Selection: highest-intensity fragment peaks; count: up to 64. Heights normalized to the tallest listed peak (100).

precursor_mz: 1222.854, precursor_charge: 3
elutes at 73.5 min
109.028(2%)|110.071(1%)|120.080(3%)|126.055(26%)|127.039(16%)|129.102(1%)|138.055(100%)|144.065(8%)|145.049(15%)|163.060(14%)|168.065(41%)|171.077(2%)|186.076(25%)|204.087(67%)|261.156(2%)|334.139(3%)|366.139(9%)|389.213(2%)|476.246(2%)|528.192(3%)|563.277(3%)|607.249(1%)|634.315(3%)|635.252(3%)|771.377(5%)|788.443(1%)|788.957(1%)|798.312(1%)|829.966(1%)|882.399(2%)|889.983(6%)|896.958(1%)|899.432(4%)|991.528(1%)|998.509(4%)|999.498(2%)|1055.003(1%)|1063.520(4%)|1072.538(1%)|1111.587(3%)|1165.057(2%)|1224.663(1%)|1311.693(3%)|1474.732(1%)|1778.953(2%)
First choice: FGEFGN(HexNAc2Hex7)YSLLVQHASSGANK
Confidence: very likely, 90%
Mods: an N-glycan of composition HexNAc2Hex7 on N6
Chemical formula: C153H236N28O75
Calculated monoisotopic mass: 3665.5514 Da
Intensity explained: 76%
Bonds covered: 12 of 19
Species: Mus musculus
Observed mass: 3665.540 Da
Order not shown by the fragments: F1-E3, F4-Y7, G17-A18, N19-K20
Fragment matches:
- H immonium, 110.071
- F immonium, 120.080
- y1-H2O, 129.102
- HexNAc fragment oxonium, 138.055
- HexNAc fragment oxonium, 144.065
- HexNAc-2H2O oxonium, 168.065
- HexNAc-H2O oxonium, 186.076
- HexNAc oxonium, 204.087
- y2, 261.156
- b3, 334.139
- HexHexNAc oxonium, 366.139
- y4, 389.213
- y5, 476.246
- Hex2HexNAc oxonium, 528.192
- y6, 563.277
- y7, 634.315
- b6-NH3, 635.252
- y8, 771.377
- b7-NH3, 798.312
- y9-NH3, 882.399
- y17(2+), 896.958
- y9, 899.432
- y10, 998.509
- Y0(2+), 1063.520
- y11, 1111.587
- Y1(2+), 1165.057
- y12, 1224.663
- y13, 1311.693

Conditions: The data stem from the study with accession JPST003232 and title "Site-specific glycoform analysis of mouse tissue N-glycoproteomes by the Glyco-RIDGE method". Species: Mus musculus. Protein cleavage by trypsin. Instrument | LTQ Orbitrap Velos.